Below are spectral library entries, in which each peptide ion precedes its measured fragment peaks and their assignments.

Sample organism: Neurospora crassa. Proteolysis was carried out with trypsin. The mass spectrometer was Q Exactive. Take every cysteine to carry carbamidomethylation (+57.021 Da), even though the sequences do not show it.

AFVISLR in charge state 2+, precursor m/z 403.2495
102.056 393
104.053 527
110.072 1476
112.087 240 <immonium R-NH3>
113.071 312
115.075 257
115.087 363
116.071 282
120.081 9999 <immonium F>
127.086 123
129.102 4641
130.065 356
130.086 1017
136.076 1026
141.066 274
143.118 600
144.081 136
147.113 1231
155.081 390
156.102 406
157.097 474
157.133 133
158.092 778 <y(1)-NH3>
159.077 1933
159.091 307
166.062 218
170.060 224
171.113 308
172.111 338
173.129 809 <int(IS-CO)>
175.119 3598 <y(1)>
184.073 398
185.165 971 <int(VI-CO)>
187.072 729
191.118 5278 <a(2)>
199.071 364
199.181 254
201.123 839 <int(IS)>
204.135 103
213.159 351 <int(VI)>
217.081 111
217.134 309
219.113 2632 <b(2)>
219.149 572 <int(FV-CO)>
223.154 115
229.118 110
233.165 123
237.135 305
244.165 749
245.129 274
247.144 254 <int(FV)>
249.123 334
249.160 236
259.108 104
260.197 935
261.158 290
270.107 456
271.121 123
271.175 804 <y(2)-NH3>
277.118 883
288.203 644 <y(2)>
289.180 335
291.196 134
300.192 195 <int(VIS)>
303.177 275
318.180 129 <b(3)>
322.183 124
324.217 103
340.197 131
346.190 226
358.209 679 <y(3)-NH3>
372.190 130
373.281 195
375.235 1850 <y(3)>
390.203 520
400.230 369
435.271 268
442.219 351
470.309 104 <y(4)-H2O>
471.294 253 <y(4)-NH3>
488.319 3940 <y(4)>
497.285 133
520.348 249
527.317 118
532.324 626
555.360 265
569.376 118 <y(5)-H2O>
587.387 4843 <y(5)>
589.384 172
626.326 125
649.389 282
734.452 222 <y(6)>
ID confidence: confident

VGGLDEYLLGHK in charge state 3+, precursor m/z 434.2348
102.055 381 <immonium E>
110.071 5073 <immonium H>
119.049 310
120.081 4785
123.329 336
129.065 382
129.102 7328 <a(2)>
130.086 1571 <y(1)-NH3>
132.102 449
133.043 2062
136.076 9999 <immonium Y>
136.589 329
141.424 291
143.118 4567 <int(GL-CO)>
144.081 1399
145.075 2301
147.113 3454 <y(1)>
156.077 619
157.097 2342 <b(2)>
159.076 1382
159.090 393
161.129 1311
167.093 1645 <int(GH-CO)>
169.133 2112
171.091 624
171.112 2170 <int(GL)>
175.118 2456
178.061 620
183.113 1094
187.144 1350
189.122 464
195.088 3991 <int(GH)>
199.086 2273
199.180 2512 <int(LL-CO)>
200.139 514
201.124 778 <int(LD-CO)>
211.144 439
213.098 1472
214.118 622 <b(3)>
217.081 546 <int(DE-CO)>
217.136 1964
225.606 365
227.175 507 <int(LL)>
228.134 1847 <int(GGL)>
229.118 3469 <int(LD)>
242.129 548
242.186 437
245.076 2069 <int(DE)>
245.130 536
246.125 648
247.108 427
248.150 423
251.150 539
255.168 349
261.159 557
266.161 2436 <y(2)-H2O>
270.122 387
284.171 4416 <y(2)>
286.139 1854 <int(GLD)>
289.222 484
290.161 405
293.111 376 <int(EY)>
299.209 405
306.154 1761
308.172 2607 <int(LGH)>
323.182 615 <y(3)-H2O>
325.149 537
328.187 499
339.164 384
341.193 6074 <y(3)>
343.161 1616 <int(GGLD)>
347.100 726
393.257 1102
396.222 413
408.139 1406 <int(DEY)>
421.254 418 <int(LLGH)>
421.724 352 <y(7)-NH3 2+>
424.223 428 <b(5)-H2O>
436.265 1553 <y(4)-H2O>
454.277 5424 <y(4)>
472.198 397
479.227 366
487.749 602 <y(8) 2+>
517.332 1318
543.275 405
545.278 365
549.354 509
551.214 402
567.359 4787 <y(5)>
584.318 451
595.318 346
616.402 1214
628.001 355
667.339 403
729.487 1156
730.423 3786 <y(6)>
841.460 1142 <y(7)-H2O>
859.463 2580 <y(7)>
956.472 1564 <y(8)-H2O>
974.488 3535 <y(8)>
ID confidence: confident

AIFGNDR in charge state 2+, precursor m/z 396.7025
101.071 715
103.055 167
110.072 2008
112.087 374 <immonium R-NH3>
115.086 237
116.071 254
120.081 5927 <immonium F>
129.102 1880
129.110 230
130.086 951
135.906 175
136.075 370
143.118 322
147.113 1645
157.098 586
157.133 9999 <a(2)>
158.092 873 <y(1)-NH3>
167.118 720 <b(2)-H2O>
168.077 317
172.071 210 <int(GN)>
175.119 3737 <y(1)>
177.102 280 <int(FG-CO)>
185.091 693
185.129 2076 <b(2)>
186.087 252
205.097 395 <int(FG)>
215.139 370
226.155 863
233.163 207
239.114 910
241.159 211
244.166 5136
273.120 358 <y(2)-NH3>
282.144 219
283.301 220
290.147 326 <y(2)>
299.172 274
343.232 170
352.198 272
387.163 272 <y(3)-NH3>
404.188 197 <y(3)>
423.232 247
426.175 291
426.272 416
427.268 191
444.183 635 <y(4)-NH3>
461.210 4626 <y(4)>
520.287 409
525.302 312
527.313 417
531.324 287
545.328 361
574.226 230
591.250 1196 <y(5)-NH3>
607.311 374
608.278 8647 <y(5)>
ID confidence: confident

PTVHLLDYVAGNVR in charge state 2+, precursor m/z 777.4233
101.071 1030
104.053 815
110.071 9911 <immonium H>
115.087 1126
116.071 471
120.081 4409
129.102 5473
130.086 1346
133.043 401
136.076 3755 <immonium Y>
141.066 436
143.081 832
143.118 806
144.080 933
147.113 2126
155.082 903
155.117 468
157.097 734
158.092 448 <y(1)-NH3>
159.091 1772
162.103 879
166.061 868
167.081 388
169.097 742
169.133 392
171.091 1703
171.113 2235 <a(2)>
173.129 1505 <int(TV-CO)>
175.119 5146 <y(1)>
181.097 4228 <b(2)-H2O>
183.113 1394 <int(TV-H2O)>
183.149 1688
184.073 1225
185.092 1374
190.098 468
197.128 431
198.088 793
199.108 2800 <b(2)>
200.139 811
201.123 2168 <int(TV)>
204.080 812
209.139 824 <int(VH-CO)>
211.144 818
212.102 1649
213.087 405
215.048 912
215.139 1133
216.098 834
217.137 1291
220.108 411
223.155 3332 <int(HL-CO)>
226.118 1368
227.175 406 <int(LL)>
229.118 833 <int(LD)>
230.114 456
232.075 2915
235.119 944
237.135 2193 <int(VH)>
244.165 779
246.127 494
251.150 4948 <int(HL)>
254.150 438
270.109 805
280.164 1501 <b(3)-H2O>
286.139 944
311.172 393
322.151 889
325.187 1186
338.182 998 <int(TVH)>
343.162 412
346.223 1184
348.167 1092
350.219 1452 <int(VHL)>
366.177 1886
371.197 757
379.202 972
407.240 2456 <a(4)>
417.222 781 <b(4)-H2O>
432.244 921
435.235 4172 <b(4)>
436.245 439
444.284 440
445.249 1001 <y(4)>
449.204 624 <int(DYVA)>
461.250 891 <b(8)-H2O 2+>
479.262 1218 <int(HLLD)>
516.291 1940 <y(5)>
520.325 1050 <a(5)>
539.323 794
548.312 2815 <b(5)>
579.316 446
615.356 1400 <y(6)>
628.839 1244 <y(11) 2+>
666.359 443
746.390 763
759.378 947
893.447 5737 <y(8)>
1006.531 9999 <y(9)>
1119.614 7553 <y(10)>
1256.669 2883 <y(11)>
ID confidence: confident